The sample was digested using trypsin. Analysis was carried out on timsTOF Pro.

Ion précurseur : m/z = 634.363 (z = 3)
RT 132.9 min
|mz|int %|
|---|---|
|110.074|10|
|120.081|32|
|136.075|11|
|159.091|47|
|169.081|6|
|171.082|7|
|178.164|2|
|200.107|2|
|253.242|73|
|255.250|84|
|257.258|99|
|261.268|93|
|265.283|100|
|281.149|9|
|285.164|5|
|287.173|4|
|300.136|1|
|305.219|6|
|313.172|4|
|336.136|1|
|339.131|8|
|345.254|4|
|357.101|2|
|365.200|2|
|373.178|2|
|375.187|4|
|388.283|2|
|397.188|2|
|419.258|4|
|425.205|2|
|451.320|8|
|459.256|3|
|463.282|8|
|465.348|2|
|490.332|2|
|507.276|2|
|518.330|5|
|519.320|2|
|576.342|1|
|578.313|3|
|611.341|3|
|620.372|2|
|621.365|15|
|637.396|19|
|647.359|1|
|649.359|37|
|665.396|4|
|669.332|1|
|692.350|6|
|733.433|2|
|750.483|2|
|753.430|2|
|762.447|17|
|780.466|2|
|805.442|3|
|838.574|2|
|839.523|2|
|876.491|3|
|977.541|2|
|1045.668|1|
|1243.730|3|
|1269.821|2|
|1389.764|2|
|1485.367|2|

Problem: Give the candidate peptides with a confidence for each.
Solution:
  (tmtpro)-TGWINTSSIWK(tmtpro)	0.99

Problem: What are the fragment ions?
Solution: y(1) (451.320), y(2) (637.396), y(3) (750.483), y(4)(2+) (419.258), b(2) (463.282), b(3) (649.359), b(4) (762.447), b(5) (876.491), b(6) (977.541), y(2)-NH3 (620.372), a(3) (621.365), W immonium (159.091)